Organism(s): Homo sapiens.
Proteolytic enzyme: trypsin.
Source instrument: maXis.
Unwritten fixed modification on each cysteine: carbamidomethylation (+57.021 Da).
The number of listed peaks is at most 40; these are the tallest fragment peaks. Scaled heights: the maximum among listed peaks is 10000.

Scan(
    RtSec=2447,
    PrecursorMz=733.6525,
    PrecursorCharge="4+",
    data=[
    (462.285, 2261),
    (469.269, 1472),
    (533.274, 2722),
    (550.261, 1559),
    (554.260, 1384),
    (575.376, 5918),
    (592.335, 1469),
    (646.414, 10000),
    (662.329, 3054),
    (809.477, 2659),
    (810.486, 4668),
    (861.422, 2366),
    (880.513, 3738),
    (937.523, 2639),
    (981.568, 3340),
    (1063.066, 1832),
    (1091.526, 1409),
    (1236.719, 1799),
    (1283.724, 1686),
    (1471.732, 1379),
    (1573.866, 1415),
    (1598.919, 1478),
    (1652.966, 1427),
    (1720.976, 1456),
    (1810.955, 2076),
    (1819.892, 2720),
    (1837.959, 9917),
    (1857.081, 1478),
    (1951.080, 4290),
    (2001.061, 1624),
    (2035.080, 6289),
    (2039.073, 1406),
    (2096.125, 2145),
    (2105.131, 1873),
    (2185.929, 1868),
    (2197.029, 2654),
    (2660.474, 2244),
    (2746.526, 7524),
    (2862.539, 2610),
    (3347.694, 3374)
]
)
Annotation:
533.274: b5
575.376: y5
646.414: y6
809.477: y7
880.513: y8
981.568: y9
1236.719: y12
1837.959: b20
2035.080: b22-NH3
2105.131: b23-H2O
2746.526: y28
Shortlist: {"ANSFLGEKASAGLLGAHAAAITAYALTLTK": "90%"}
Chemical formula: C132H215N35O40 | Calculated mass: 2930.5866 Da | Error: -1.9 ppm | Matched intensity: 48% | Cleavages seen: 9 of 29 | Protein's organism: Homo sapiens | Residues the ladder does not order: A1-N2, S3-L5, G6-A18, L26-K30